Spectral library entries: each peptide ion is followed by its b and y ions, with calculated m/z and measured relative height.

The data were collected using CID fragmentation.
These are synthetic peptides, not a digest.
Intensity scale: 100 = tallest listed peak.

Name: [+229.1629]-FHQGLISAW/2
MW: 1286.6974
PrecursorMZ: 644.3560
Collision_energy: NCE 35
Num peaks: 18
205.097 7 y1
276.134 7 y2
350.192 24 b4 2+
363.166 7 y3
406.734 80 b5 2+
463.276 100 b6 2+
476.250 12 y4
506.793 59 b7 2+
514.298 29 b2
542.311 71 b8 2+
589.334 5 y5
699.378 5 b4
774.414 5 y7
812.462 32 b5
911.473 2 y8
925.546 49 b6
1012.578 5 b7
1083.615 7 b8

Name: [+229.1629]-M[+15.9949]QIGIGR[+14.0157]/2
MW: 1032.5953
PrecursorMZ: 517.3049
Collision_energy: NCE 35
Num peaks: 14
189.135 63 y1
246.156 14 y2
265.176 1 y5 2+
329.206 4 y6 2+
359.240 9 y3
377.206 30 b1
416.262 54 y4
505.264 29 b2
529.346 42 y5
618.348 37 b3
657.404 84 y6
675.370 51 b4
788.454 81 b5
845.475 100 b6

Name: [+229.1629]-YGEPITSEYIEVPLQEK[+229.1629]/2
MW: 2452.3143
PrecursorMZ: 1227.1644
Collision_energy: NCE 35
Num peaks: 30
376.276 5 y1
393.234 5 b1
450.255 3 b2
505.318 4 y2
579.298 33 b3
633.377 5 y3
674.390 1 y9 2+
676.350 4 b4
746.461 3 y4
789.434 10 b5
843.514 100 y5
889.493 1 y13 2+
890.482 6 b6
942.582 22 y6
977.514 5 b7
1071.625 21 y7
1106.557 14 b8
1184.709 11 y8
1269.620 15 b9
1347.772 13 y9
1382.704 16 b10
1476.815 5 y10
1511.747 33 b11
1563.847 6 y11
1610.815 44 b12
1664.894 7 y12
1707.868 1 b13
1820.952 2 b14
1875.031 15 y14
1949.010 2 b15

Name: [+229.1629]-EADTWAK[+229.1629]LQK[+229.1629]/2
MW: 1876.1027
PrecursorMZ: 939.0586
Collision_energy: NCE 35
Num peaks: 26
359.213 15 b1
376.276 14 y1
430.250 6 b2
504.334 11 y2
523.360 3 y5 2+
545.277 55 b3
616.400 6 y6 2+
617.418 20 y3
630.853 4 b7 2+
646.325 10 b4
666.924 100 y7 2+
687.395 2 b8 2+
724.437 5 y8 2+
751.424 20 b9 2+
759.956 44 y9 2+
832.404 38 b5
903.441 12 b6
974.676 16 y4
1045.713 20 y5
1231.793 15 y6
1260.699 23 b7
1332.840 59 y7
1373.783 15 b8
1447.867 10 y8
1501.842 21 b9
1518.904 12 y9

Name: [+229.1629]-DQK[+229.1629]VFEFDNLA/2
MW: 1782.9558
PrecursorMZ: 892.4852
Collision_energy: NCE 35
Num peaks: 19
345.197 7 b1
473.256 1 b2
538.829 9 b5 2+
603.350 20 b6 2+
656.361 3 y9 2+
676.884 12 b7 2+
720.390 3 y10 2+
734.398 100 b8 2+
791.419 89 b9 2+
830.514 7 b3
847.961 99 b10 2+
855.388 5 y7
929.582 6 b4
1076.651 4 b5
1205.693 4 b6
1311.715 1 y9
1352.761 2 b7
1439.773 4 y10
1467.788 1 b8

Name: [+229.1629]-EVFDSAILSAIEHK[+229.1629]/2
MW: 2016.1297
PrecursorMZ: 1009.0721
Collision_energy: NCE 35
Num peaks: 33
359.213 19 b1
376.276 23 y1
458.281 22 b2
513.335 40 y2
513.811 23 y7 2+
570.353 2 y8 2+
605.350 11 b3
605.871 9 y9 2+
642.377 20 y3
649.388 2 y10 2+
720.377 100 b4
755.461 22 y4
780.435 2 y12 2+
807.409 21 b5
821.438 6 b13 2+
826.498 19 y5
829.969 2 y13 2+
878.446 36 b6
913.530 46 y6
991.530 59 b7
1026.615 27 y7
1104.614 30 b8
1139.699 11 y8
1191.646 8 b9
1210.736 6 y9
1262.683 5 b10
1297.768 38 y10
1375.767 8 b11
1412.795 7 y11
1504.810 8 b12
1559.863 4 y12
1641.869 2 b13
1658.932 2 y13

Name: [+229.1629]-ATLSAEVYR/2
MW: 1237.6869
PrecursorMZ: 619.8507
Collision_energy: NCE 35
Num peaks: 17
175.119 3 y1
301.207 21 b1
319.169 1 y5 2+
338.182 4 y2
402.255 20 b2
437.251 64 y3
515.339 13 b3
566.293 4 y4
602.371 15 b4
637.330 6 y5
673.408 19 b5
724.362 20 y6
802.451 100 b6
837.446 20 y7
901.519 63 b7
938.494 33 y8
1064.583 27 b8

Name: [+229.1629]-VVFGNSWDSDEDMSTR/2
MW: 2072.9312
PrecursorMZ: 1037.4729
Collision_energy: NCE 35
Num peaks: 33
329.239 17 b1
363.199 2 y3
428.307 26 b2
494.239 53 y4
575.375 17 b3
609.266 12 y5
621.241 1 y10 2+
632.397 10 b4
721.778 3 y12 2+
738.309 52 y6
746.440 19 b5
750.289 1 y13 2+
823.823 1 y14 2+
833.472 13 b6
853.336 6 y7
873.357 1 y15 2+
940.368 100 y8
1019.551 37 b7
1055.395 10 y9
1134.578 83 b8
1221.610 6 b9
1241.474 10 y10
1328.506 12 y11
1336.637 35 b10
1442.549 7 y12
1465.680 9 b11
1499.570 26 y13
1580.707 34 b12
1646.639 25 y14
1711.747 4 b13
1745.707 22 y15
1798.779 1 b14
1899.827 4 b15

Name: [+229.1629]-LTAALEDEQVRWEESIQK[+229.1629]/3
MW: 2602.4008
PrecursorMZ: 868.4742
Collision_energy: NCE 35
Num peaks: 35
343.254 7 b1
376.276 8 y1
444.302 7 b2
504.334 9 y2
515.339 9 b3
586.376 16 b4
617.418 4 y3
652.862 4 y8 2+
699.460 13 b5
702.396 3 y9 2+
704.450 19 y4
728.404 10 b11 2+
766.425 21 y10 2+
821.444 11 b12 2+
828.503 16 b6
830.946 100 y11 2+
833.493 16 y5
885.965 14 b13 2+
888.460 11 y12 2+
943.530 45 b7
950.486 21 b14 2+
952.981 9 y13 2+
962.536 7 y6
994.002 4 b15 2+
1009.523 10 y14 2+
1045.042 11 y15 2+
1050.544 4 b16 2+
1072.572 10 b8
1080.560 17 y16 2+
1114.573 13 b17 2+
1131.084 46 y17 2+
1148.615 12 y7
1200.631 6 b9
1299.699 4 b10
1304.716 2 y8

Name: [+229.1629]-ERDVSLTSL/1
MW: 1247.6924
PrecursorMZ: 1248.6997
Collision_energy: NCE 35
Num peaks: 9
359.213 3 b1
515.314 18 b2
630.341 44 b3
729.409 9 b4
816.441 5 b5
890.494 100 y8
929.525 10 b6
1030.573 12 b7
1117.605 34 b8

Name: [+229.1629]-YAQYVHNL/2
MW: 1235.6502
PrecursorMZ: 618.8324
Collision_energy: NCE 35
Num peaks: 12
246.145 2 y2
383.204 15 y3
393.234 1 b1
464.271 1 b2
482.272 10 y4
496.264 53 b6 2+
553.285 100 b7 2+
592.329 6 b3
645.336 1 y5
755.393 17 b4
854.461 56 b5
991.520 6 b6